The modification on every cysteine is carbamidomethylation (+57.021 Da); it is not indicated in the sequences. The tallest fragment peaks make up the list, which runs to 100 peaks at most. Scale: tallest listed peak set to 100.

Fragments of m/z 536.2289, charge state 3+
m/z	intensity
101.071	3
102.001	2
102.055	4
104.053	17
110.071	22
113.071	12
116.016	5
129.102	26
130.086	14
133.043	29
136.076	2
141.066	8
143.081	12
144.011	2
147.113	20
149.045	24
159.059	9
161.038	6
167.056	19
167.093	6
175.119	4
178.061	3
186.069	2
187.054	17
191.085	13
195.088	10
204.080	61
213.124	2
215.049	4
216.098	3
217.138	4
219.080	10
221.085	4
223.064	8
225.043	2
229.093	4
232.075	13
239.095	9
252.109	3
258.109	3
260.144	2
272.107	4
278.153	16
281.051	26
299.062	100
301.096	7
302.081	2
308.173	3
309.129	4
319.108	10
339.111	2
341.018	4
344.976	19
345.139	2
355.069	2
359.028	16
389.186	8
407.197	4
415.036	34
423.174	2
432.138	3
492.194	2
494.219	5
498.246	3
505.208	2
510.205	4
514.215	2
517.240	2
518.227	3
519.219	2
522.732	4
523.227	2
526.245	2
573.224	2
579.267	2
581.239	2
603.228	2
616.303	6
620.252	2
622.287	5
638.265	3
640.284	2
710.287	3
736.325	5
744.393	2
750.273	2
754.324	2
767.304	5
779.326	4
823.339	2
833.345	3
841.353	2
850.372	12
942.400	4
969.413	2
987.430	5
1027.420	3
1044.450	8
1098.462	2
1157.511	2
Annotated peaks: y1 147.113, y2 278.153, y3 407.197, y5 622.287, y6 736.325, y7 850.372, y8 987.430, y8^2 494.219, y9 1044.450, y9^2 522.732, y10^2 579.267, b2 232.075, b3 319.108, b6 620.252, y1-H2O 129.102, y1-NH3 130.086, y2-H2O 260.144, y3-H2O 389.186, y4-H2O 517.240, y4-NH3 518.227, y7-NH3 833.345, y8-H2O 969.413, y9-NH3 1027.420, y9-NH3^2 514.215, b3-H2O 301.096, b4-H2O 432.138, a1 133.043, a2 204.080, IGH internal 308.173, GHN internal 309.129, SQE internal 345.139, GHNN internal 423.174, imm(Q) 101.071, imm(E) 102.055, imm(M) 104.053, imm(H) 110.071
Leading candidate: CASMIGHNNSQEMK
Match confidence: confident, 99%
Modified residues: only the fixed ones; Formula: C62H103N21O23S3; Theoretical neutral mass: 1605.6698 Da; Precursor error: -3.1 ppm; Explained intensity: 41%; Cleavages seen: 11 of 13; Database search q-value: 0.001; Precursor neutral mass: 1605.665 Da; Residues whose order the peaks leave open: C1-A2, S10-Q11

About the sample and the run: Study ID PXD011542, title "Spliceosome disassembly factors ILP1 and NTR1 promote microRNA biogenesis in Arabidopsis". Sample species: Arabidopsis thaliana. Recorded for this sample: material: flowers; genotype: ILP1-GFP transgenic; treatment: pull-down with ILP1-GFP bait; extract: GFP-Trap immunoprecipitate. The proteins were cleaved with trypsin. Spectra were recorded on LTQ Orbitrap Elite using HCD fragmentation.